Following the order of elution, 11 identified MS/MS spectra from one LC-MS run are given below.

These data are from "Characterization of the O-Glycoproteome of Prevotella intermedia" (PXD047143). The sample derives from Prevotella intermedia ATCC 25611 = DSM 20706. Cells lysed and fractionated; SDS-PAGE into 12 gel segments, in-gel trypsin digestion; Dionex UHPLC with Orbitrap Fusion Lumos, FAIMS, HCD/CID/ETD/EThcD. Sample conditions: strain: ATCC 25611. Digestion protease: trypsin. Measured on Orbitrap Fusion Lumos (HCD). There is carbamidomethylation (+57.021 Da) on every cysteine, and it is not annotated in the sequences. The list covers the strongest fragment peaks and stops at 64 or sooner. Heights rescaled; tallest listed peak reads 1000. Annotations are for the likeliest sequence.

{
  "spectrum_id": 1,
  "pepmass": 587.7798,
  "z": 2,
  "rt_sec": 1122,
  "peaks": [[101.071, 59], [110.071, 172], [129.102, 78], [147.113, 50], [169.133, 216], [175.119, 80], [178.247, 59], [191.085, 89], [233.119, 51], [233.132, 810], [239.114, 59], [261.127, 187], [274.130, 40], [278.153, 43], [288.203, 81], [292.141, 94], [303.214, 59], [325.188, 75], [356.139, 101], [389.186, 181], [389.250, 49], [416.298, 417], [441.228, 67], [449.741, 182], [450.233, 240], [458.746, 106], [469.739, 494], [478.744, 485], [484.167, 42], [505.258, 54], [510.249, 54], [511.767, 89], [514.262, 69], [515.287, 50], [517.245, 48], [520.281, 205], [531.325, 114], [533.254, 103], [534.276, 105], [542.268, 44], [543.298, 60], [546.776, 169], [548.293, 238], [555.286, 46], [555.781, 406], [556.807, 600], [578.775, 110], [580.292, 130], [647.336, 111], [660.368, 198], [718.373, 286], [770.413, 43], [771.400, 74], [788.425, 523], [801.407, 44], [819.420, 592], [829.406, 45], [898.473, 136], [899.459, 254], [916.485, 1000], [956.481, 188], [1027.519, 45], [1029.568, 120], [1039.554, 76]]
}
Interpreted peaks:
- 175.12: y1
- 389.25: y3
- 647.34: y5
- 718.37: y6
- 819.42: y7
- 956.48: y8
- 478.74: y8++
- 1027.52: y9
- 514.26: y9++
- 356.14: b3
- 801.41: y7-H2O
- 469.74: y8-H2O++
- 505.26: y9-H2O++
- 292.14: b3-CH4SO
- 191.09: a2
- 555.78: prec-CH4SO++
- 578.78: prec-H2O++
- 110.07: immonium H
Likeliest peptide: M[+15.9949]AHTAEEITR
Posterior probability: 0.99

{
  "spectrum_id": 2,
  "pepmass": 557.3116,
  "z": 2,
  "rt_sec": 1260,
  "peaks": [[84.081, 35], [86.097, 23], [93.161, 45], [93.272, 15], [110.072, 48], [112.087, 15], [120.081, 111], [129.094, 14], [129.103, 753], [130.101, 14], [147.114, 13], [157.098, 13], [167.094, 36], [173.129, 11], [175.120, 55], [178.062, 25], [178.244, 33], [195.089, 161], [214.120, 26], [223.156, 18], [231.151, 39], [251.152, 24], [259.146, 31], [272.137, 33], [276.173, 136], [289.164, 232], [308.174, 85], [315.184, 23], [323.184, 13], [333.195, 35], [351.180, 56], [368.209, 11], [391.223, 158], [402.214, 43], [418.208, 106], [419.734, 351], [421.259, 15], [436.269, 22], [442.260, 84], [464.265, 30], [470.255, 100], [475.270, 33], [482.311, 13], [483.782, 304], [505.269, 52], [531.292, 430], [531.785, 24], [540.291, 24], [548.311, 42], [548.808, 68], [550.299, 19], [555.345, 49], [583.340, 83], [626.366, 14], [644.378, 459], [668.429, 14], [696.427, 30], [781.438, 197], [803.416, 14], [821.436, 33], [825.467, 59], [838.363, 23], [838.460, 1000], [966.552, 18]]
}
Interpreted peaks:
- 175.12: y1
- 289.16: y2
- 418.21: y3
- 531.29: y4
- 644.38: y5
- 781.44: y6
- 391.22: y6++
- 838.46: y7
- 419.73: y7++
- 966.55: y8
- 483.78: y8++
- 276.17: b2
- 333.20: b3
- 470.26: b4
- 583.34: b5
- 696.43: b6
- 825.47: b7
- 272.14: y2-NH3
- 626.37: y5-H2O
- 821.44: y7-NH3
- 475.27: y8-NH3++
- 259.15: b2-NH3
- 315.18: b3-H2O
- 442.26: a4
- 555.35: a5
- 668.43: a6
- 548.31: prec-H2O++
- 548.81: prec-NH3++
- 167.09: int. GH-CO
- 195.09: int. GH
- 223.16: int. HI-CO
- 251.15: int. HI
- 308.17: int. GHI
- 323.18: int. KGH
- 421.26: int. GHII
- 436.27: int. KGHI
- 84.08: immonium K-NH3
- 86.10: immonium L/I
- 110.07: immonium H
- 112.09: immonium R-NH3
- 120.08: immonium F
Likeliest peptide: FKGHIIENR
Posterior probability: 0.99

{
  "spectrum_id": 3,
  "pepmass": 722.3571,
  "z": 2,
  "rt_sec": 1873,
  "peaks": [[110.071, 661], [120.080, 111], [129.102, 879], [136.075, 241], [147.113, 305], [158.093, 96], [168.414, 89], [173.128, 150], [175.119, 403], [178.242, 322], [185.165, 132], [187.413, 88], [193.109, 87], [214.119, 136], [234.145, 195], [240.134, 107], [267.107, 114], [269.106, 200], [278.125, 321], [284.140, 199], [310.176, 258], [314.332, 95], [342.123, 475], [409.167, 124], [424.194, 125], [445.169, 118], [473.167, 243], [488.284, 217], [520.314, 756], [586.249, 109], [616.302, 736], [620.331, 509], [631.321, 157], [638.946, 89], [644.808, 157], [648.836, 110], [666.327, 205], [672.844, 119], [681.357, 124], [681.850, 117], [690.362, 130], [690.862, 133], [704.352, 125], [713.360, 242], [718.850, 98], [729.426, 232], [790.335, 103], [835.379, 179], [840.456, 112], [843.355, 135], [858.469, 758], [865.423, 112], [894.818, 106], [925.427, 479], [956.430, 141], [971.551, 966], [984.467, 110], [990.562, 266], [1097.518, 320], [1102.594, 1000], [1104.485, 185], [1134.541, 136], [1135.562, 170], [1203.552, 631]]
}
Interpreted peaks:
- 175.12: y1
- 488.28: y4
- 729.43: y6
- 858.47: y7
- 971.55: y8
- 1102.59: y9
- 620.33: y10++
- 648.84: y11++
- 342.12: b3
- 473.17: b4
- 586.25: b5
- 843.36: b7
- 956.43: b8
- 158.09: y1-NH3
- 840.46: y7-H2O
- 278.13: b3-CH4SO
- 409.17: b4-CH4SO
- 445.17: a4
- 690.36: prec-CH4SO++
- 713.36: prec-H2O++
- 110.07: immonium H
- 690.86: prec-CH4SO++ 13C
Likeliest peptide: M[+15.9949]GHMIEQIALER
Posterior probability: 0.99

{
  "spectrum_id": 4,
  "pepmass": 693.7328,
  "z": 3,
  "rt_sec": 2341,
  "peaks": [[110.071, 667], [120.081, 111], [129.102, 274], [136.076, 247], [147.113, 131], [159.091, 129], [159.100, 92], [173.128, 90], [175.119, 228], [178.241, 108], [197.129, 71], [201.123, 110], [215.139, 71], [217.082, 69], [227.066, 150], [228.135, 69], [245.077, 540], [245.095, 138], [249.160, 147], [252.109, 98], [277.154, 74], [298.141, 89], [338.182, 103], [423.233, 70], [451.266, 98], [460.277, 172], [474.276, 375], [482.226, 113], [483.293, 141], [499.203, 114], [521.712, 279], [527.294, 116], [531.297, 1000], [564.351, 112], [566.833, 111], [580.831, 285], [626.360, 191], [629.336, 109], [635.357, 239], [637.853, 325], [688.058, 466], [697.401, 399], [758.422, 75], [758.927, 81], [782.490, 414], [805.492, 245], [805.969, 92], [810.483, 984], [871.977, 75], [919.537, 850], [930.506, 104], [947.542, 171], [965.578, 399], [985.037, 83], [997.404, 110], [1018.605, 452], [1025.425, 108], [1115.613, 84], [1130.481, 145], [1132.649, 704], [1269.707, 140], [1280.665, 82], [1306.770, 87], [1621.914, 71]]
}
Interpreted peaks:
- 175.12: y1
- 338.18: y2
- 451.27: y3
- 564.35: y4
- 805.49: y6
- 919.54: y7
- 460.28: y7++
- 1018.61: y8
- 1132.65: y9
- 566.83: y9++
- 1269.71: y10
- 635.36: y10++
- 527.29: b4
- 626.36: b5
- 697.40: b6
- 810.48: b7
- 947.54: b8
- 474.28: b8++
- 531.30: b9++
- 580.83: b10++
- 637.85: b11++
- 758.42: b13++
- 1115.61: y9-NH3
- 629.34: b11-NH3++
- 782.49: a7
- 688.06: prec-NH3+++
- 228.14: int. QV
- 249.16: int. LY-CO
- 252.11: int. HN
- 277.15: int. LY
- 110.07: immonium H
- 136.08: immonium Y
- 758.93: b13++ 13C
Likeliest peptide: RLEQVALHNVNIQILYR
Posterior probability: 0.99

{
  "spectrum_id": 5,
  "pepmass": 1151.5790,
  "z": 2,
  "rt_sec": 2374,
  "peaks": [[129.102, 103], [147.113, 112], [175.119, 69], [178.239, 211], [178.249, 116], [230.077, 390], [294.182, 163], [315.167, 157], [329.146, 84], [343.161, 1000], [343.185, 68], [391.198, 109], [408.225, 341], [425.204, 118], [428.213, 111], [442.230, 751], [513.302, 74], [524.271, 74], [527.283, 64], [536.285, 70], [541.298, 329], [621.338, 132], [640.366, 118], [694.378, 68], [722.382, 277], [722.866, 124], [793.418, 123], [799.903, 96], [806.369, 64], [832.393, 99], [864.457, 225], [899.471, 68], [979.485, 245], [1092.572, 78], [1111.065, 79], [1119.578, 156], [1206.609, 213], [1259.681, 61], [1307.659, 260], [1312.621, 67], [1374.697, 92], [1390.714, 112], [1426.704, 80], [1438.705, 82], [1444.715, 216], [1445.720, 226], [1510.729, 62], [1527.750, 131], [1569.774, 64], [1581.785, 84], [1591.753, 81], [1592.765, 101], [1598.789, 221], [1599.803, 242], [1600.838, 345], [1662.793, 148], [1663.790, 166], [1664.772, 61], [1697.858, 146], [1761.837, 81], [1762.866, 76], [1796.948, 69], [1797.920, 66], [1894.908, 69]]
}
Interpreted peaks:
- 147.11: y1
- 294.18: y2
- 408.23: y3
- 621.34: y6
- 722.38: y7
- 793.42: y8
- 864.46: y9
- 979.49: y10
- 1092.57: y11
- 1206.61: y12
- 1307.66: y13
- 1444.72: y14
- 722.87: y14++
- 1591.75: y15
- 1662.79: y16
- 230.08: b2
- 343.16: b3
- 442.23: b4
- 541.30: b5
- 640.37: b6
- 1438.71: b13
- 129.10: y1-H2O
- 391.20: y3-NH3
- 1426.70: y14-H2O
- 1527.75: y15-CH4SO
- 1598.79: y16-CH4SO
- 1697.86: y17-CH4SO
- 425.20: b4-NH3
- 524.27: b5-NH3
- 694.38: b7-NH3
- 1259.68: b12-CH4SO
- 1374.70: b13-CH4SO
- 315.17: a3
- 513.30: a5
- 1119.58: prec-CH4SO++
- 1445.72: y14 13C
- 1592.77: y15 13C
- 1599.80: y16-CH4SO 13C
- 1663.79: y16 13C
Likeliest peptide: NDIVVVAM[+15.9949]HTNIDAATGGVNFK
Posterior probability: 0.99

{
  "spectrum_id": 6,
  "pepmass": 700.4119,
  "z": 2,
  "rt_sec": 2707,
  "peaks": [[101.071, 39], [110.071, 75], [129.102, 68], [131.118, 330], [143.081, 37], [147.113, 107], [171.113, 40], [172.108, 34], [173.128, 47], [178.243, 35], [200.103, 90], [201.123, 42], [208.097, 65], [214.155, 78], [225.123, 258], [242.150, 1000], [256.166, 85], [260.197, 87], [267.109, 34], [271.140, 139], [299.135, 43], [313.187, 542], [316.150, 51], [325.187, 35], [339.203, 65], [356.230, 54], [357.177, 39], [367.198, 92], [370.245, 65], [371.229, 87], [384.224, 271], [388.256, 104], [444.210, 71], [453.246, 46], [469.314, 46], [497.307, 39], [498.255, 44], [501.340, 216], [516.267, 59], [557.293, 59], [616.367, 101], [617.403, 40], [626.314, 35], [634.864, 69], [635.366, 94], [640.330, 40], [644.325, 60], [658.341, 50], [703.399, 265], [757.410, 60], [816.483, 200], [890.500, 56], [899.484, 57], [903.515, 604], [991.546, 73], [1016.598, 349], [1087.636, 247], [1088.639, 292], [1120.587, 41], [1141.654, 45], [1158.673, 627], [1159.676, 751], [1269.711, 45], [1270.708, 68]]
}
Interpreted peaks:
- 147.11: y1
- 260.20: y2
- 388.26: y3
- 501.34: y4
- 616.37: y5
- 703.40: y6
- 816.48: y7
- 903.52: y8
- 1016.60: y9
- 1087.64: y10
- 1158.67: y11
- 242.15: b2
- 313.19: b3
- 384.22: b4
- 497.31: b5
- 899.48: b9
- 129.10: y1-H2O
- 370.25: y3-H2O
- 371.23: y3-NH3
- 1141.65: y11-NH3
- 1269.71: y12-NH3
- 634.86: y12-H2O++
- 225.12: b2-NH3
- 367.20: b4-NH3
- 214.16: a2
- 356.23: a4
- 469.31: a5
- 143.08: int. AA
- 172.11: int. QA-CO
- 173.13: int. LS-CO
- 200.10: int. QA
- 201.12: int. LS
- 256.17: int. AAL
- 271.14: int. QAA
- 316.15: int. LSD
- 357.18: int. DLQ
- 444.21: int. SDLQ
- 101.07: immonium Q
- 635.37: y12-H2O++ 13C
- 1088.64: y10 13C
- 1159.68: y11 13C
- 1270.71: y12-NH3 13C
Likeliest peptide: IQAALSLSDLQIK
Posterior probability: 0.99

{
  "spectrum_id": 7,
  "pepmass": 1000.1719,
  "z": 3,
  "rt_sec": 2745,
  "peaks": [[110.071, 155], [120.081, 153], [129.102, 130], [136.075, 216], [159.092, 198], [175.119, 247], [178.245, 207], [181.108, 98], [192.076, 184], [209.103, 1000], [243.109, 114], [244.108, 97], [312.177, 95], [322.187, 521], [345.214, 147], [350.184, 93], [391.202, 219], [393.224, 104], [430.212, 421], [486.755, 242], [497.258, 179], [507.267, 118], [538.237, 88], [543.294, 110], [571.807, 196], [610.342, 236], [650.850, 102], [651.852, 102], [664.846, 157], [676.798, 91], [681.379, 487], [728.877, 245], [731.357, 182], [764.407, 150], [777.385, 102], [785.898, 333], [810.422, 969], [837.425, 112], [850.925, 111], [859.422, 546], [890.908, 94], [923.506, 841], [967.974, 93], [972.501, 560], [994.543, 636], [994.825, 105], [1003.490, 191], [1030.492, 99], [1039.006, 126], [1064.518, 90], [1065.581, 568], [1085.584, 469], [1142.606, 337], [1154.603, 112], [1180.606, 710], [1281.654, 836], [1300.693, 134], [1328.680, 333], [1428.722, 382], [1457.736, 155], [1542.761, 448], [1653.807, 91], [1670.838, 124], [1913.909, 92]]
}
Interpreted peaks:
- 175.12: y1
- 312.18: y2
- 497.26: y4
- 610.34: y5
- 681.38: y6
- 810.42: y7
- 923.51: y8
- 994.54: y9
- 1065.58: y10
- 1180.61: y11
- 1281.65: y12
- 1428.72: y13
- 1542.76: y14
- 1670.84: y15
- 1913.91: y17
- 209.10: b2
- 322.19: b3
- 393.22: b4
- 507.27: b5
- 731.36: b7
- 859.42: b8
- 430.21: b8++
- 972.50: b9
- 486.76: b9++
- 1085.58: b10
- 543.29: b10++
- 1142.61: b11
- 571.81: b11++
- 1328.68: b12
- 664.85: b12++
- 728.88: b13++
- 785.90: b14++
- 1653.81: y15-NH3
- 777.39: b14-NH3++
- 850.93: b15-NH3++
- 181.11: a2
- 1300.69: a12
- 243.11: int. QN
- 244.11: int. GW
- 110.07: immonium H
- 120.08: immonium F
- 159.09: immonium W
Likeliest peptide: AHIANSHQILGWQNFTDAAIEALNAHR
Posterior probability: 0.99

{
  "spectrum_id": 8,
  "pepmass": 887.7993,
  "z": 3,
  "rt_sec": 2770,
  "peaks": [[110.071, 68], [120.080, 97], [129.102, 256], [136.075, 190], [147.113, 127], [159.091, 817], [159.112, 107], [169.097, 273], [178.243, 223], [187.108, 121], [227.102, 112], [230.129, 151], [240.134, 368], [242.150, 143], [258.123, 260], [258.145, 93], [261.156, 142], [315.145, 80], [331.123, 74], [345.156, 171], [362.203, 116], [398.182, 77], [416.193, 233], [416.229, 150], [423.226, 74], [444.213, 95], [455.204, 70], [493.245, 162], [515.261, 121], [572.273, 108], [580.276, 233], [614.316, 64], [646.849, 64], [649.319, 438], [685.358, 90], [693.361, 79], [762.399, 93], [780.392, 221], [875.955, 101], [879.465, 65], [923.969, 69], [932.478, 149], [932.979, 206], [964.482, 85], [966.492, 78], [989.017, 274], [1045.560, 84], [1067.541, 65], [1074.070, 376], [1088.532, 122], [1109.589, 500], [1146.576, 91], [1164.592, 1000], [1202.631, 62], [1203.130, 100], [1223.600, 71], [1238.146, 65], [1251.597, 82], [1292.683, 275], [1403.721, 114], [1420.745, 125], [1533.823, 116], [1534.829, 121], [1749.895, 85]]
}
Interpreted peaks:
- 147.11: y1
- 261.16: y2
- 362.20: y3
- 493.25: y4
- 580.28: y5
- 693.36: y6
- 780.39: y7
- 879.47: y8
- 966.49: y9
- 1067.54: y10
- 1164.59: y11
- 1292.68: y12
- 646.85: y12++
- 1420.75: y13
- 1533.82: y14
- 1749.90: y16
- 932.48: y17++
- 989.02: y18++
- 1045.56: y19++
- 1074.07: y20++
- 1109.59: y21++
- 1202.63: y22++
- 1238.15: y23++
- 187.11: b2
- 258.15: b3
- 515.26: b5
- 129.10: y1-H2O
- 1146.58: y11-H2O
- 1403.72: y13-NH3
- 923.97: y17-NH3++
- 169.10: b2-H2O
- 240.13: b3-H2O
- 159.11: a2
- 230.13: int. AW-CO
- 242.15: int. LQ
- 258.12: int. AW
- 315.15: int. WAG
- 331.12: int. NSE
- 345.16: int. SAW
- 416.19: int. SAWA
- 159.09: immonium W
- 932.98: y17++ 13C
- 1203.13: y22++ 13C
- 1534.83: y14 13C
Likeliest peptide: VSAWAGIINSELQKPTSVSLSMTNK
Posterior probability: 0.99

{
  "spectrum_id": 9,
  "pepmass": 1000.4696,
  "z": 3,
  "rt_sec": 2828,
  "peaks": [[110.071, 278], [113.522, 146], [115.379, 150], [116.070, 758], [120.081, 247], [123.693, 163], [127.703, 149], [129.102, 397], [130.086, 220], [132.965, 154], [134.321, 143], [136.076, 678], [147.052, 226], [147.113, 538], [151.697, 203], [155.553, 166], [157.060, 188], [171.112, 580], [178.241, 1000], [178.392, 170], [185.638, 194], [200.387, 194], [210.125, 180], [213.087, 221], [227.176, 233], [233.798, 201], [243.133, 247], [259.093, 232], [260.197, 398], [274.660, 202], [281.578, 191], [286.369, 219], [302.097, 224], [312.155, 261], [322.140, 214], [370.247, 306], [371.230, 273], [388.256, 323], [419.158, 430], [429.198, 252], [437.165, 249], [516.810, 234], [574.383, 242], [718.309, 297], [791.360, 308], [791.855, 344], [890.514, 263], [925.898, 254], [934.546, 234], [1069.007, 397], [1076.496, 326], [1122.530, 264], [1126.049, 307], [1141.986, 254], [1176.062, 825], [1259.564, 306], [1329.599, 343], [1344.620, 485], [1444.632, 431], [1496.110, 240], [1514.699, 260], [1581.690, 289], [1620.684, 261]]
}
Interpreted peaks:
- 147.11: y1
- 260.20: y2
- 388.26: y3
- 1329.60: y11
- 1444.63: y12
- 1581.69: y13
- 791.36: y13++
- 171.11: b2
- 1141.99: b20++
- 129.10: y1-H2O
- 130.09: y1-NH3
- 370.25: y3-H2O
- 371.23: y3-NH3
- 718.31: b7-H2O
- 302.10: int. GED
- 322.14: int. GYT
- 437.17: int. DGYT
- 110.07: immonium H
- 136.08: immonium Y
- 791.86: y13++ 13C
Likeliest peptide: IGEDGYTIDDILIHDAHCEDDTLQLK
Posterior probability: 0.90

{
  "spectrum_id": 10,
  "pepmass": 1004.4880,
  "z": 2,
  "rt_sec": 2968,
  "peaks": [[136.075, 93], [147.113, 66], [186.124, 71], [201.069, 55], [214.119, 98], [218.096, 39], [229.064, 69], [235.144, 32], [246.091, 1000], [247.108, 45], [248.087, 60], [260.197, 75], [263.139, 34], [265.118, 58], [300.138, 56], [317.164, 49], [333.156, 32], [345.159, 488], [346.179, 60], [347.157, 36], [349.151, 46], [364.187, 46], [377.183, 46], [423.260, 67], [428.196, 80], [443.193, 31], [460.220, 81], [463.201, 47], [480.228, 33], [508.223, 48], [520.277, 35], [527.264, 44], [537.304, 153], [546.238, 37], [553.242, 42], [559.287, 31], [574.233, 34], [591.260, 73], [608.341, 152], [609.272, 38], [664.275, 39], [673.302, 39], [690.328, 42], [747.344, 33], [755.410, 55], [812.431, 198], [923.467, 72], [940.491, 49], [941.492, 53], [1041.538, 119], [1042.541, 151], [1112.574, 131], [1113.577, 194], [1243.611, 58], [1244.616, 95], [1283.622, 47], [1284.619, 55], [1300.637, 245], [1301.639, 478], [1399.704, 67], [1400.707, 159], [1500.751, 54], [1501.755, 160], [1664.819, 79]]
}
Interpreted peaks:
- 147.11: y1
- 260.20: y2
- 423.26: y3
- 537.30: y4
- 608.34: y5
- 755.41: y6
- 812.43: y7
- 940.49: y8
- 1041.54: y9
- 1112.57: y10
- 1243.61: y11
- 1300.64: y12
- 1399.70: y13
- 1500.75: y14
- 246.09: b2
- 345.16: b3
- 508.22: b4
- 609.27: b5
- 520.28: y4-NH3
- 923.47: y8-NH3
- 229.06: b2-NH3
- 591.26: b5-H2O
- 690.33: b6-H2O
- 747.34: b7-H2O
- 218.10: a2
- 317.16: a3
- 480.23: a4
- 186.12: int. NV-CO
- 214.12: int. NV
- 235.14: int. VY-CO
- 247.11: int. YT-H2O
- 263.14: int. VY
- 265.12: int. YT
- 333.16: int. QGF
- 346.18: int. VYT-H2O
- 349.15: int. ANY
- 364.19: int. VYT
- 377.18: int. NVY
- 136.08: immonium Y
- 941.49: y8 13C
- 1042.54: y9 13C
Likeliest peptide: MNVYTVGMATQGFANYLK
Posterior probability: 0.99

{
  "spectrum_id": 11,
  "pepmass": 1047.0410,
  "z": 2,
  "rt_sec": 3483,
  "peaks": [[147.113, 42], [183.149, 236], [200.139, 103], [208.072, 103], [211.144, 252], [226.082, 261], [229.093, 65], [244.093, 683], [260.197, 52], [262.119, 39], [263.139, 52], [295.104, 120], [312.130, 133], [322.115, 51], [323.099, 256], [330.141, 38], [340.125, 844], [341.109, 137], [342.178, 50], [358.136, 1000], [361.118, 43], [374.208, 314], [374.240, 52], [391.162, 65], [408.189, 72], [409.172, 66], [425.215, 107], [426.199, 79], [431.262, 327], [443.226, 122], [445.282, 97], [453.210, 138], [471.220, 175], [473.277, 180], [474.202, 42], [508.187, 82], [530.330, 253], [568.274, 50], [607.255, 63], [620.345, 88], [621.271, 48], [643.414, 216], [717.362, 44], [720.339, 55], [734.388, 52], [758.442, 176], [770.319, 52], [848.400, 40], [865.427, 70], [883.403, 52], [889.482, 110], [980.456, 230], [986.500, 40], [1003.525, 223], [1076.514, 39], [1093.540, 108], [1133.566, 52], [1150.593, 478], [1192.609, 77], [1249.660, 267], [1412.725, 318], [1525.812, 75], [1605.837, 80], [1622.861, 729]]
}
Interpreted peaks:
- 147.11: y1
- 260.20: y2
- 374.24: y3
- 431.26: y4
- 530.33: y5
- 643.41: y6
- 758.44: y7
- 889.48: y8
- 1003.53: y9
- 1150.59: y10
- 1249.66: y11
- 1412.73: y12
- 1525.81: y13
- 1622.86: y14
- 244.09: b2
- 358.14: b3
- 471.22: b4
- 568.27: b5
- 986.50: y9-NH3
- 1133.57: y10-NH3
- 1605.84: y14-NH3
- 226.08: b2-H2O
- 340.13: b3-H2O
- 341.11: b3-NH3
- 453.21: b4-H2O
- 330.14: a3
- 443.23: a4
- 183.15: int. LP-CO
- 211.14: int. LP
- 229.09: int. NN
- 262.12: int. FN
- 263.14: int. YV
- 342.18: int. NNL
- 361.12: int. NMD
- 374.21: int. PIY
- 473.28: int. PIYV
- 474.20: int. NMDI
- 508.19: int. FNMD
- 620.35: int. PIYVF
- 734.39: int. PIYVFN
Likeliest peptide: ENNLPIYVFNMDIVGNLK
Posterior probability: 0.99